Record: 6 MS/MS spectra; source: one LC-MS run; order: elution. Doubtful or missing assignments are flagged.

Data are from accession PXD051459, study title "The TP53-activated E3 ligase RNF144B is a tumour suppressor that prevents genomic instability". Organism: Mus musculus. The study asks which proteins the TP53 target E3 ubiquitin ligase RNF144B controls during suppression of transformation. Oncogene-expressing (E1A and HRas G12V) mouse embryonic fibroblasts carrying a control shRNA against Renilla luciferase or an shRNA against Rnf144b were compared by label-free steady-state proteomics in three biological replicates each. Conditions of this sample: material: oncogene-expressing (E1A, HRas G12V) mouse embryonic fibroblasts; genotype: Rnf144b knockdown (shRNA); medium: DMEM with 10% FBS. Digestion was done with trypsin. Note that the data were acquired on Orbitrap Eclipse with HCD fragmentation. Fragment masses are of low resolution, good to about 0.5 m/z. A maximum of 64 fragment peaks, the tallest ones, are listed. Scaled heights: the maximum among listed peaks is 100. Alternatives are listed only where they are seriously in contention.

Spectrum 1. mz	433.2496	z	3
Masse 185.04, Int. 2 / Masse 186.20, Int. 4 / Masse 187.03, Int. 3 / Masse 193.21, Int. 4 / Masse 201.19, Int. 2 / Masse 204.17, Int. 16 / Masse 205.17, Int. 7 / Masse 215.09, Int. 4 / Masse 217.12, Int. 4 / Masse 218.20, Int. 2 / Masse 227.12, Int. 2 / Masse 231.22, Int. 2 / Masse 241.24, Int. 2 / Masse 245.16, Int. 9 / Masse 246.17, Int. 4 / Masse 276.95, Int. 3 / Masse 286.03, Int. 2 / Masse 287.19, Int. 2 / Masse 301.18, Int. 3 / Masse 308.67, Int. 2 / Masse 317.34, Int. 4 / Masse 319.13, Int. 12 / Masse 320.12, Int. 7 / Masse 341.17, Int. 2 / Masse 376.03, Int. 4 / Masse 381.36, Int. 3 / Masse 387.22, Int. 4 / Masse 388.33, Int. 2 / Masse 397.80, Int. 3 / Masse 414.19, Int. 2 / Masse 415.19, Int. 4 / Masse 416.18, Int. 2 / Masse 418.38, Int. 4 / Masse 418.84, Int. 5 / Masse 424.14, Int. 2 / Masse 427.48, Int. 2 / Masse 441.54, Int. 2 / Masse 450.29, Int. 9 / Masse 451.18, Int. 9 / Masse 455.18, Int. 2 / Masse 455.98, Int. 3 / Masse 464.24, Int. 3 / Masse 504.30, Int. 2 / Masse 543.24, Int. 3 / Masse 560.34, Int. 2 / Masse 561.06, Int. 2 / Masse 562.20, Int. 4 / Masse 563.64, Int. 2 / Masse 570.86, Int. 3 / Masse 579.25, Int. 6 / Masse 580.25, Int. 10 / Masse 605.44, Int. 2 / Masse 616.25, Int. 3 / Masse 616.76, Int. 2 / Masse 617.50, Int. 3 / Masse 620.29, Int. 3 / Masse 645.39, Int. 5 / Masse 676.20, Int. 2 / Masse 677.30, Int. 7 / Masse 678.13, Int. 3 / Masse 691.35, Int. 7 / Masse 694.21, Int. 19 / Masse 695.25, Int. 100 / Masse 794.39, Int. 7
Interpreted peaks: [(580.25, "b_5"), (616.25, "y_5")]
Possible identities:
  RRPAVTPMVNR picked at isotope +1: moderate, 80%
Measured neutral mass: 1296.727 Da (M+1 peak)

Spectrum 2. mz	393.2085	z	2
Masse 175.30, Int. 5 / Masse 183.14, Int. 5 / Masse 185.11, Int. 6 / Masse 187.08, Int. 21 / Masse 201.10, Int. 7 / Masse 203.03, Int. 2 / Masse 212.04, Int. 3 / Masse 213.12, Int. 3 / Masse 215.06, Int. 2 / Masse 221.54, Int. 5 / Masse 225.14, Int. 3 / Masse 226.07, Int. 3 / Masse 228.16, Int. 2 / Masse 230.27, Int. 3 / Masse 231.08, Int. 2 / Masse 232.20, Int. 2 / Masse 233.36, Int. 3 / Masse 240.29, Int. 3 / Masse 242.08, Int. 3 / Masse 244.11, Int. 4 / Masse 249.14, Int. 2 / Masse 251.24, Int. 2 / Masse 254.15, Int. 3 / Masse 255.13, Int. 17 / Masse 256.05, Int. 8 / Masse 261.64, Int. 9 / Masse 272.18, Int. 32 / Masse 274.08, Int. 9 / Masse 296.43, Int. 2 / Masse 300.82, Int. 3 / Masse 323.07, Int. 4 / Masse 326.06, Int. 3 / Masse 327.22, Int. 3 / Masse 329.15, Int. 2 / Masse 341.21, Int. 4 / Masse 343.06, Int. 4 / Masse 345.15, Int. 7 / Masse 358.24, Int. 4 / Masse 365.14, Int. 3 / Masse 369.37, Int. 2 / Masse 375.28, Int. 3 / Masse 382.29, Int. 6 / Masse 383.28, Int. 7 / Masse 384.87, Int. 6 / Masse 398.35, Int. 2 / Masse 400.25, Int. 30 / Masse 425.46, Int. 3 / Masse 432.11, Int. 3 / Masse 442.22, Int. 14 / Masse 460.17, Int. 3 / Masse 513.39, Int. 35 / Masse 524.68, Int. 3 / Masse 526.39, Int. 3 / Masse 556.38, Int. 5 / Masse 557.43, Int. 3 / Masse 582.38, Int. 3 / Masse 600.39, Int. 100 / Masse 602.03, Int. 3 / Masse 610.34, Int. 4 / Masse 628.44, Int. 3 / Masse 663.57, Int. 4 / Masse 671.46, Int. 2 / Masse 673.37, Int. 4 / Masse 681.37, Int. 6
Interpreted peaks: [(175.30, "y_1"), (212.04, "b_2-NH3"), (255.13, "y_2-NH3"), (272.18, "y_2"), (326.06, "b_3-NH3"), (382.29, "b_4-H2O"), (400.25, "b_4"), (442.22, "y_4"), (513.39, "b_5"), (556.38, "y_5"), (610.34, "b_6")]
Possible identities:
  NNNGLPR picked at isotope +1: very high, 98%
Measured neutral mass: 784.402 Da (M+1 peak)
Stretches of unproven order: none

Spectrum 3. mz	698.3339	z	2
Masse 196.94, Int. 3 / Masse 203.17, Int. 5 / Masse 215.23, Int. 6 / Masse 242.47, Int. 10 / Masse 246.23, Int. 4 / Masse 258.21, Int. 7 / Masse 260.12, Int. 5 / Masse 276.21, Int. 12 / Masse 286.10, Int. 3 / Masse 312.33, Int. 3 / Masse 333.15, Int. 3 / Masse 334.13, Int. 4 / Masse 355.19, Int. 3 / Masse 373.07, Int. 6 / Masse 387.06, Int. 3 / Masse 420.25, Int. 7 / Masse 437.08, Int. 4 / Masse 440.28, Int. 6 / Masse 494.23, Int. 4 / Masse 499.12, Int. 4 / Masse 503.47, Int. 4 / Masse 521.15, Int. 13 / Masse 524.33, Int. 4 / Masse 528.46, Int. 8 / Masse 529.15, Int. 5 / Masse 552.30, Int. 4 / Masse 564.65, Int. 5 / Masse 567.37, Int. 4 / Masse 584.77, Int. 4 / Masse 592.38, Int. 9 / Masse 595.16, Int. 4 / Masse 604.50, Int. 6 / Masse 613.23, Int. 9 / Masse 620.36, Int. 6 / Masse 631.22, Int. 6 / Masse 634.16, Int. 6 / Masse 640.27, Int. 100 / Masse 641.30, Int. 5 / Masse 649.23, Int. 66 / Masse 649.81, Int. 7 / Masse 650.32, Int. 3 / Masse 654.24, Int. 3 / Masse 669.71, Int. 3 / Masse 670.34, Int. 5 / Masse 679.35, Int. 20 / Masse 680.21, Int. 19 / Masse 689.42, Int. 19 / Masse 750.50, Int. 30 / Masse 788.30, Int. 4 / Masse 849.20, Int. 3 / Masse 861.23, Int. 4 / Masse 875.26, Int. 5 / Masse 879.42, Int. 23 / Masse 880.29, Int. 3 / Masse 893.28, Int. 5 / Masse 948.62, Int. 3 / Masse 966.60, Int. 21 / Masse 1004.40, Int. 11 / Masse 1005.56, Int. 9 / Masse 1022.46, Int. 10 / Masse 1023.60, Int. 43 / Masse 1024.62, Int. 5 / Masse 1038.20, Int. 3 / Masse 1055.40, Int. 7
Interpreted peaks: [(246.23, "y_2"), (258.21, "a_3"), (286.10, "b_3"), (333.15, "y_3"), (355.19, "b_4-H2O"), (373.07, "b_4"), (420.25, "y_4"), (499.12, "b_6-H2O"), (521.15, "y_5"), (592.38, "y_6"), (613.23, "y_13(2+)"), (679.35, "y_7"), (689.42, "prec-H2O(2+)"), (750.50, "y_8"), (875.26, "b_10"), (879.42, "y_9"), (880.29, "y_9 M+1"), (966.60, "y_10"), (1023.60, "y_11"), (1024.62, "y_11 M+1")]
Possible identities:
  GLN(+0.98)SGSEASATSSVK: high, 95%
Measured neutral mass: 1394.653 Da
Stretches of unproven order: G1-L2, V14-K15

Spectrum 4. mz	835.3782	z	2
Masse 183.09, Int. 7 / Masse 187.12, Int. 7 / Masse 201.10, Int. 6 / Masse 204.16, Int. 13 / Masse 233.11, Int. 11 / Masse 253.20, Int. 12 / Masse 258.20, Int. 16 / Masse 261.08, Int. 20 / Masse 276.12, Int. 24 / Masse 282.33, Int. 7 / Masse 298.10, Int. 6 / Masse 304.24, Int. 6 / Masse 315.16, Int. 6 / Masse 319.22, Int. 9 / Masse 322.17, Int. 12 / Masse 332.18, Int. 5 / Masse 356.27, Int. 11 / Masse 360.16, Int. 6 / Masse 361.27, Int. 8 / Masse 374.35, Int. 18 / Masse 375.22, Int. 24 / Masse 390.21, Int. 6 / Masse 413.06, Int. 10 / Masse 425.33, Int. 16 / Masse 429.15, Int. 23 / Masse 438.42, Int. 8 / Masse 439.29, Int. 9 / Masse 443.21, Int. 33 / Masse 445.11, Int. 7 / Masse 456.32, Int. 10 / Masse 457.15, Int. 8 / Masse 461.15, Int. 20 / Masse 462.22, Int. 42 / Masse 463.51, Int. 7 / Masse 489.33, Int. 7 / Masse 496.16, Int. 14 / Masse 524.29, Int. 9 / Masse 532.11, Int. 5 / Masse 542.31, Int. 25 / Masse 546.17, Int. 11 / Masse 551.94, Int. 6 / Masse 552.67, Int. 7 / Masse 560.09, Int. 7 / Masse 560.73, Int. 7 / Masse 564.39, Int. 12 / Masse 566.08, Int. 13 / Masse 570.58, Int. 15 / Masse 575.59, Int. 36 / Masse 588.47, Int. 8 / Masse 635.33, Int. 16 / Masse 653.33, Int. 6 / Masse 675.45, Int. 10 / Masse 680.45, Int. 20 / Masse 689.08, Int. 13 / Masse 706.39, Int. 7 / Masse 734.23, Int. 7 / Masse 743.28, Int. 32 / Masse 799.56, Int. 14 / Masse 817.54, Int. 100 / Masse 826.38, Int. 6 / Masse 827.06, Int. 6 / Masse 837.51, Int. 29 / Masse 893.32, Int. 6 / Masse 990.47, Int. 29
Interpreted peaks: [(187.12, "y_2-NH3"), (204.16, "y_2"), (304.24, "b_3-H2O"), (319.22, "y_3"), (322.17, "b_3"), (489.33, "y_5"), (546.17, "y_6"), (566.08, "b_5"), (675.45, "y_7"), (680.45, "b_6"), (743.28, "y_14(2+)"), (826.38, "prec-H2O(2+)"), (893.32, "y_9"), (990.47, "y_10")]
Possible identities:
  AIHDENPSMEGGIN(+0.98)GK: very high, 98%
Measured neutral mass: 1668.742 Da
Stretches of unproven order: A1-I2, D4-E5, S8-M9, G12-I13, G15-K16

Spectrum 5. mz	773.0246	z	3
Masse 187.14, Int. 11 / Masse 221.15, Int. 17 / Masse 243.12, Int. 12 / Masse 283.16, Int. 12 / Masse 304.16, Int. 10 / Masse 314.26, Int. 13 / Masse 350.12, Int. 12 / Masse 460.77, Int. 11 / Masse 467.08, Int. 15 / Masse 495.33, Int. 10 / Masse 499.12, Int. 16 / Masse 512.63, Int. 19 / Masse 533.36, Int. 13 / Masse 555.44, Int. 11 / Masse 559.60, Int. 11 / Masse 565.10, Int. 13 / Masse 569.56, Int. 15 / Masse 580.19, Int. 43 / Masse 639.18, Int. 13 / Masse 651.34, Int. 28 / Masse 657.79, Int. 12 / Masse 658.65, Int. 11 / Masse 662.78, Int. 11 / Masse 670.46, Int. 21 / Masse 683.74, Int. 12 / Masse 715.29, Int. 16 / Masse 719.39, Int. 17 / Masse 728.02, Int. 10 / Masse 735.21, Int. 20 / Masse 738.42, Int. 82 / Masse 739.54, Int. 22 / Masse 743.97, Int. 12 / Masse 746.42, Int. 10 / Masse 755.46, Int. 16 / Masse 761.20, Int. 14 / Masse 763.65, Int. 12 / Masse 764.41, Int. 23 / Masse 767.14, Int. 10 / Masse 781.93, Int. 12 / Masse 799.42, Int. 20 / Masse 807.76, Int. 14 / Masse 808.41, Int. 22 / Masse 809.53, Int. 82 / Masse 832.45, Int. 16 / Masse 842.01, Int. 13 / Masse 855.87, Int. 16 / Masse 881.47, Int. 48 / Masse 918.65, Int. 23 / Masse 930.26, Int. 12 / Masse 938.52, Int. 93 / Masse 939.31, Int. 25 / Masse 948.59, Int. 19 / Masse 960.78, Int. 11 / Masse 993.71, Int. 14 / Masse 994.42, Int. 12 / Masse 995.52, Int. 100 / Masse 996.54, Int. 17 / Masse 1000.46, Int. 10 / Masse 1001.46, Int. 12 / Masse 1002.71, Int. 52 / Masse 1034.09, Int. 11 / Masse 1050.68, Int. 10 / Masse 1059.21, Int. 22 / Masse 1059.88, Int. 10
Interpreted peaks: [(304.16, "y_2"), (314.26, "b_4"), (651.34, "y_5"), (738.42, "y_6"), (739.54, "y_6 M+1"), (767.14, "prec-H2O(3+)"), (809.53, "y_7"), (881.47, "y_15(2+)"), (938.52, "y_8"), (995.52, "y_9"), (996.54, "y_9 M+1"), (1002.71, "y_17(2+)")]
Possible identities:
  AAGNQNFRN(+0.98)GQYGEASALYER: moderate, 70%
  AAGNQNFR(+0.98)NGQYGEASALYER: very low, 5%
Localization is not certain.
Measured neutral mass: 2316.052 Da

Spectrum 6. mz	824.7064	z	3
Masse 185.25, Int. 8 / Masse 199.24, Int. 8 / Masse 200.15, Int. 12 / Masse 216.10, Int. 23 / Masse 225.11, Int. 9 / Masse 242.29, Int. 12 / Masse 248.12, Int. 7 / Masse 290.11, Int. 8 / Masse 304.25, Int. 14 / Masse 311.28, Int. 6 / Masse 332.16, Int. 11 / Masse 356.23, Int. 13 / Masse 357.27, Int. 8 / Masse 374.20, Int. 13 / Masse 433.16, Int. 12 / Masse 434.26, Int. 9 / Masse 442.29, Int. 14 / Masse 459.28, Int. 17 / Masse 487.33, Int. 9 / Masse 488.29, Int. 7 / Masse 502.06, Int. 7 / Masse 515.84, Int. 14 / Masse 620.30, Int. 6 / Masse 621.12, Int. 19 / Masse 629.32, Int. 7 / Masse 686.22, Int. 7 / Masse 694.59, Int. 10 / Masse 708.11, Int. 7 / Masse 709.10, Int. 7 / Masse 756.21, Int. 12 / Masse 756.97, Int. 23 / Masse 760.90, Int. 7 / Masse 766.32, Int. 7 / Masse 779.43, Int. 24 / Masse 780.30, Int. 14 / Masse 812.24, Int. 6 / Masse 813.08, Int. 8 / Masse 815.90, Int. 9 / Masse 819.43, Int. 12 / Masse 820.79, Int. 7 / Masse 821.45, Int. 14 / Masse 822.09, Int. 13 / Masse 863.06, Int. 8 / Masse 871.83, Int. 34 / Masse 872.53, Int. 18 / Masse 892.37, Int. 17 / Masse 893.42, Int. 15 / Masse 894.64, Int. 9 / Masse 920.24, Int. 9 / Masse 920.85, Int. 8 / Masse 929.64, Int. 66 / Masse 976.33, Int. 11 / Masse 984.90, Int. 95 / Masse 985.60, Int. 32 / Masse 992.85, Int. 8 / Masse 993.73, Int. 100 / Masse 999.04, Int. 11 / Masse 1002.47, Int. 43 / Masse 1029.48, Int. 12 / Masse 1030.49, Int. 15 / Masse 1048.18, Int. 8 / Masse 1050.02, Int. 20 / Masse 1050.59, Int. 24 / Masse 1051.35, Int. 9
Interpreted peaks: [(304.25, "y_2"), (356.23, "b_4-H2O"), (374.20, "b_4"), (433.16, "y_3"), (459.28, "a_5"), (487.33, "b_5"), (708.11, "y_5"), (756.97, "y_13(2+)"), (779.43, "y_6"), (780.30, "y_6 M+1"), (821.45, "y_14(2+)"), (863.06, "y_15-H2O(2+)"), (871.83, "y_15(2+)"), (892.37, "y_7"), (929.64, "y_16(2+)"), (993.73, "y_17(2+)"), (1029.48, "y_8"), (1050.02, "y_18(2+)")]
Possible identities:
  ASTNIQDTEGN(+0.98)TPLHLAC(+57.02)DEER: moderate, 65%
Measured neutral mass: 2471.097 Da